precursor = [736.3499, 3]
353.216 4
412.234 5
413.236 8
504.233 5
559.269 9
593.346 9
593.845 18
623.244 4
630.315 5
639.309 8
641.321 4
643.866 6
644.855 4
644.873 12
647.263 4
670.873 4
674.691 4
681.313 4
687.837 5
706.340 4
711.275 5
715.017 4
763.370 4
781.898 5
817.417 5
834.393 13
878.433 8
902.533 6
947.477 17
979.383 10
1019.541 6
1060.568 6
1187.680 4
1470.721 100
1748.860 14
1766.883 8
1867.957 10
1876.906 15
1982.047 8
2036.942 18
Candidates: {"VAC(+57.02)QDATAQMALLQFM(+15.99)HAGK": "99%"}
Modifications: carbamidomethylation on C3 and oxidation on M16; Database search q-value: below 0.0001; Neutral mass: 2206.028 Da
Interpreted peaks:
412.234 → y_4
559.269 → y_5
706.340 → y_6
834.393 → y_7
947.477 → y_8
1060.568 → y_9
781.898 → y_14++
817.417 → y_15++
1748.860 → y_16
1876.906 → y_17
2036.942 → y_18
715.017 → parent-CH4SO+++

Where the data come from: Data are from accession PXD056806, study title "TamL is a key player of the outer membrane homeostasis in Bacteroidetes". Source organism: Flavobacterium johnsoniae. Peptides were produced with trypsin as the protease. Acquired on timsTOF Pro.